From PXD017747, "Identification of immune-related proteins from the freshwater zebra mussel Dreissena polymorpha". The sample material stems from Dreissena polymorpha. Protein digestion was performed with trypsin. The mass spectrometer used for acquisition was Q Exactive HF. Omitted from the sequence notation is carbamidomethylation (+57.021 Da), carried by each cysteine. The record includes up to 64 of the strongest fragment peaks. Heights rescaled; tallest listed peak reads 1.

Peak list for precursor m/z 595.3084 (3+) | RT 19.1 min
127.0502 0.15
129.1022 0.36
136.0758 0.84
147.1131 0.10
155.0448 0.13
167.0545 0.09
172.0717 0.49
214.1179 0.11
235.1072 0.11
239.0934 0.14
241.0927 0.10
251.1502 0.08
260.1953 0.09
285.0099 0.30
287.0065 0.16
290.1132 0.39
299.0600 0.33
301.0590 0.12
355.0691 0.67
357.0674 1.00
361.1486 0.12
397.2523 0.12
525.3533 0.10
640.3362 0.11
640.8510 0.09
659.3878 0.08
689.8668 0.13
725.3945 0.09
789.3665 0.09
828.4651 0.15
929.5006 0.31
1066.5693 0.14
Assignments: 147.11 y1 +K | 260.20 y2 +I | 397.25 y3 +H | 525.35 y4 +K | 828.47 y7 +SSE | 929.50 y8 +T | 1066.57 y9 +H | 640.34 y11++ +NV | 689.87 y12++ +V | 725.39 y13++ +A | 172.07 b2 +GN | 129.10 y1-H2O | 155.04 b2-NH3 | 136.08 Y immonium
ID: GNYAVNVHTSSEKHIK
How sure: 99%
Alternatives: none found
Calculated monoisotopic mass: 1782.9013 Da
Precursor mass error: +1.2 ppm